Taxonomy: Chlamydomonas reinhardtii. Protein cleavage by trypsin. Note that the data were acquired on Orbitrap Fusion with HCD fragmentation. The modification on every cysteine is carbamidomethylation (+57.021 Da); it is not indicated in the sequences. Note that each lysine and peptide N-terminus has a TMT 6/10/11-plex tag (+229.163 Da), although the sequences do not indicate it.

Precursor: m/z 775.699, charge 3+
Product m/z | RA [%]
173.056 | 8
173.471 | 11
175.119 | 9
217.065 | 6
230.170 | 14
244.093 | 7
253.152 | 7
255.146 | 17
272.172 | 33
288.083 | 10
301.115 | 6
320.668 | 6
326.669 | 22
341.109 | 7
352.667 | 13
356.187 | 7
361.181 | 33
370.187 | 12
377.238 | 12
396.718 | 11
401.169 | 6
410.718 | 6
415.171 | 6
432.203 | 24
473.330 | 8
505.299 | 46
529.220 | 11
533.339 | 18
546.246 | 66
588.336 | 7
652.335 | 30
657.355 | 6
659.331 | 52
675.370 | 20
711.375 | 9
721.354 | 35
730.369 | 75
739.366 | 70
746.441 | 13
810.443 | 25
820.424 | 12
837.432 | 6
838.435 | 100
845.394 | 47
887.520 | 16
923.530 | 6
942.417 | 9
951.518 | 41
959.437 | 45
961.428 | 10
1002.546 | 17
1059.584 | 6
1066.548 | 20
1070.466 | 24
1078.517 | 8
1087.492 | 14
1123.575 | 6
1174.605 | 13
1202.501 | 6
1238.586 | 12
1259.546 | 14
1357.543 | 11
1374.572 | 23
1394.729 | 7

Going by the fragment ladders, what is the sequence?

The precursor, m/z 775.699 with charge state 3+, has neutral mass 2324.075 Da.

From the C-terminus, the y series, with water plus one proton (19.018) as its origin:
y1 175.119: +156.101 = R
y2 272.172: +97.053 = P
y3 432.203: +160.031 = C(+57.02)
y4 546.246: +114.043 = N
y5 659.331: +113.085 = L/I
y6 730.369: +71.038 = A
y7 845.394: +115.025 = D
y8 959.437: +114.043 = N
y9 1087.492: +128.055 = Q
y11 1259.546: +172.054 = a gap that may be D + G (this step gives no order)
y12 1374.572: +115.026 = tentatively D
Interval from the last y ion to the full peptide (MH+): 950.51 = a gap, left open

From a start of one proton (1.007), the b ions read from the N-terminal end:
b1 377.238: +376.231 = F with the terminal +229.16
b2 505.299: +128.061 = Q
b3 652.335: +147.036 = M(+15.99)
b4 739.366: +87.031 = S
b5 838.435: +99.069 = V
b6 951.518: +113.083 = L/I
b7 1066.548: +115.030 = tentatively D
b8 1123.575: +57.027 = G
b9 1238.586: +115.011 = D

What the steps support is FQM[+15.9949]SVL(115.030 Da)GDQNDALNCPR; they leave the rest open. Each L may be isoleucine.

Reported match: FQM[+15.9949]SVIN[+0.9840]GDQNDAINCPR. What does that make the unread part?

115.030 Da is N[+0.9840], whose residues add up to 115.027.
Peptide mass: 2324.073 Da (calculated).

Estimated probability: 0.99
Peak annotations: y1 +R = 175.119; y2 +P = 272.172; y3 +C = 432.203; y4 +N = 546.246; y5 +I = 659.331; y6 +A = 730.369; y7 +D = 845.394; y8 +N = 959.437; y9 +Q = 1087.492; y11 +GD = 1259.546; y12 +N[+0.9840] = 1374.572; b1 +F = 377.238; b2 +Q = 505.299; b3 +M[+15.9949] = 652.335; b4 +S = 739.366; b5 +V = 838.435; b6 +I = 951.518; b7 +N[+0.9840] = 1066.548; b8 +G = 1123.575; b9 +D = 1238.586; y2-NH3 = 255.146; y4-NH3 = 529.220; y8-NH3 = 942.417; y9-NH3 = 1070.466; y12-NH3 = 1357.543; b3-CH4SO = 588.336; b4-CH4SO = 675.370; b4-H2O = 721.354; b5-H2O = 820.424; b6-CH4SO = 887.520; b7-CH4SO = 1002.546; b9-CH4SO = 1174.605; a4 = 711.375; a5 = 810.443; a6 = 923.530; internal N[+0.9840]G = 173.056; internal DQ = 244.093; internal N[+0.9840]GD = 288.083; internal GDQ = 301.115; internal IN[+0.9840]GD = 401.169; cleaved tag = 230.170